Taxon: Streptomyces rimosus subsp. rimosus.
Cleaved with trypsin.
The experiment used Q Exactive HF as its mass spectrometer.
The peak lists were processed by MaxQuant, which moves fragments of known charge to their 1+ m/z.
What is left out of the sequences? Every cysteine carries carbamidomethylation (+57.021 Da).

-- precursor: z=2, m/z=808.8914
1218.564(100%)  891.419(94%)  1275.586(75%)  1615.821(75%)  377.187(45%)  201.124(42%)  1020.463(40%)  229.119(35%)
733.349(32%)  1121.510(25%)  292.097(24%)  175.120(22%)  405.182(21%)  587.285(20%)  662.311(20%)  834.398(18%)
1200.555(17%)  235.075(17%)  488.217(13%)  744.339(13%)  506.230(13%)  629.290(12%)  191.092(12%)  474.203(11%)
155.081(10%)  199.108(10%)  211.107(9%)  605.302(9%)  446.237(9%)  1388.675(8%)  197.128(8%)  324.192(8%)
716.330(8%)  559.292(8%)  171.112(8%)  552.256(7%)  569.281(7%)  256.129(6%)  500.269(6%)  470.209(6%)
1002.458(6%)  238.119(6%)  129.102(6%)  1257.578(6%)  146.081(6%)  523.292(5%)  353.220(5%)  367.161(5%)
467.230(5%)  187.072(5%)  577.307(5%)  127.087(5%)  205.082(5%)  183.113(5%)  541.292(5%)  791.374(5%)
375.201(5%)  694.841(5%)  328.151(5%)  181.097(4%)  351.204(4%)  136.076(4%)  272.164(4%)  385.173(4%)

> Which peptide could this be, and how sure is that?
EVLGPTEGTASEAAER
Confidence in the match: 99%

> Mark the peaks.
  127.087 int(GP-CO)
  155.081 int(GP)
  171.112 int(LG)
  175.120 y1
  181.097 int(PT-H2O)
  187.072 int(EG)
  199.108 int(PT)
  201.124 a2
  211.107 b2-H2O
  229.119 b2
  238.119 int(GPT-H2O)
  256.129 int(GPT)
  324.192 b3-H2O
  328.151 int(PTE)
  375.201 y3
  385.173 int(GPTE)
  446.237 y4
  552.256 y11-H2O^2+
  629.290 y13-H2O^2+
  662.311 y6
  694.841 y14^2+
  716.330 y7-NH3
  733.349 y7
  834.398 y8
  891.419 y9
  1002.458 y10-H2O
  1020.463 y10
  1121.510 y11
  1200.555 y12-H2O
  1218.564 y12
  1257.578 y13-H2O
  1275.586 y13
  1388.675 y14

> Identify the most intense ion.
The signal at m/z 1218.564 is annotated y12: the last 12 residues (PTEGTASEAAER), charge 1+.

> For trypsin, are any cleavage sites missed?
Count: 0.

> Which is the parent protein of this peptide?
SMODS and SLOG-associating 2TM effector domain-containing protein (SRIMR7_20950, A0ABY3Z3C4), residues 91 to 106.